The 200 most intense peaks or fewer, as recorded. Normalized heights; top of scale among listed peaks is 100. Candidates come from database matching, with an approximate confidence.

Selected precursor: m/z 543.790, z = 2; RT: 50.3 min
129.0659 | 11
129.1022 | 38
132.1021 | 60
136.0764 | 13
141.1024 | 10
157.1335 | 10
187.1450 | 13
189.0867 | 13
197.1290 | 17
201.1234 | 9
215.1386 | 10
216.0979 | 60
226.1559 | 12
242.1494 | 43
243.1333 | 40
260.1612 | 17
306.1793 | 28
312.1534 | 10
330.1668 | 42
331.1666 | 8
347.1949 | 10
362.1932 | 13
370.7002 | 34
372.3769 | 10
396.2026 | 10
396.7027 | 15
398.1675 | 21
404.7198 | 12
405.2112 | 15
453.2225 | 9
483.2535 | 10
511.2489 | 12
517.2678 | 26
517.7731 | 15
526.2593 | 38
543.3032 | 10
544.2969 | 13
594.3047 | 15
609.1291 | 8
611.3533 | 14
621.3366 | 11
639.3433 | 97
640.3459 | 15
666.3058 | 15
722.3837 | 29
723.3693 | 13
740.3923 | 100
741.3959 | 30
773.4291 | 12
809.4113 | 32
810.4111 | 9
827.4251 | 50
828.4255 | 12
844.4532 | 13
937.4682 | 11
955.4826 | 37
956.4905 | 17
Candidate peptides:
1) KPANDITSQL	99%
Mods: none
Calculated monoisotopic mass: 1085.5717 Da
Matched intensity: 75%
Backbone bonds with an ion: 6 of 9
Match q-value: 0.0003
Order not fixed by the main ion series: K1-P2, A3-D5
Peaks accounted for: 132.1021: y1 | 260.1612: y2 | 347.1949: y3 | 226.1559: b2 | 526.2593: b5 | 639.3433: b6 | 740.3923: b7 | 370.7002: b7++ | 827.4251: b8 | 955.4826: b9 | 242.1494: y2-H2O | 243.1333: y2-NH3 | 330.1668: y3-NH3 | 621.3366: b6-H2O | 722.3837: b7-H2O | 723.3693: b7-NH3 | 362.1932: b7-NH3++ | 809.4113: b8-H2O | 405.2112: b8-H2O++ | 937.4682: b9-H2O | 611.3533: a6 | 187.1450: int IT-CO | 189.0867: int TS | 197.1290: int IT-H2O | 215.1386: int IT | 216.0979: int SQ | 398.1675: int PAND | 511.2489: int PANDI | 331.1666: y3-NH3 iso1 | 640.3459: b6 iso1 | 741.3959: b7 iso1 | 810.4111: b8-H2O iso1 | 828.4255: b8 iso1 | 956.4905: b9 iso1

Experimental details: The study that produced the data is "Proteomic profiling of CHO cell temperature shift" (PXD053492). The material is from Cricetulus griseus. Sample details: strain: CHO-K1 (monoclonal antibody producing); material: cells; medium: SFM-II; treatment: 37 °C (no shift). Protease used: trypsin. Acquired on Orbitrap Eclipse with HCD.